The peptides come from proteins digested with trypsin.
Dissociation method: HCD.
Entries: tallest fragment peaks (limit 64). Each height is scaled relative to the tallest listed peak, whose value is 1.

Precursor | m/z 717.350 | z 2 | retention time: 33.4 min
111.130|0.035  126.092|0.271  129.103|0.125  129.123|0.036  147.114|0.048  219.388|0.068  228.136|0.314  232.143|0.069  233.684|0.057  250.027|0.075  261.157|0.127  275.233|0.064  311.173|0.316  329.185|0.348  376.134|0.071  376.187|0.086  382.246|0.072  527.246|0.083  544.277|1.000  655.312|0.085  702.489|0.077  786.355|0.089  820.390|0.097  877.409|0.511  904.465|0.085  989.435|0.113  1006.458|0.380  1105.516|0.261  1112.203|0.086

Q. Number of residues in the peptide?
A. It contains 13 residues.

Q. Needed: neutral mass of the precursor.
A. Subtract 1.00728 from the m/z and multiply the result by 2: 1432.685 Da.

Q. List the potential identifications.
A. [Acetyl]-KGTVEGFEPADNK
Probability correct: 85%
Runners-up: K[Acetyl]GTVEGFEPADNK, probability 10%
Same sequence; the site is what is uncertain.

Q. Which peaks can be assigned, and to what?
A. 129.103 [y1-H2O]; 147.114 [y1]; 228.136 [b2]; 261.157 [y2]; 311.173 [b3-H2O]; 329.185 [b3]; 376.187 [y3]; 527.246 [y5-NH3]; 544.277 [y5]; 655.312 [y6-H2O]; 820.390 [y7]; 877.409 [y8]; 989.435 [y9-NH3]; 1006.458 [y9]; 1105.516 [y10]

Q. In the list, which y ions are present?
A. y1, y2, y3, y5, y7, y8, y9 and y10.

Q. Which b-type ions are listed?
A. b2 and b3.

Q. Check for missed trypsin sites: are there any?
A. n = 1; after K1.

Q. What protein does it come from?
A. Signal recognition particle 14 kDa protein (SRP14, P37108), residues 43 to 55.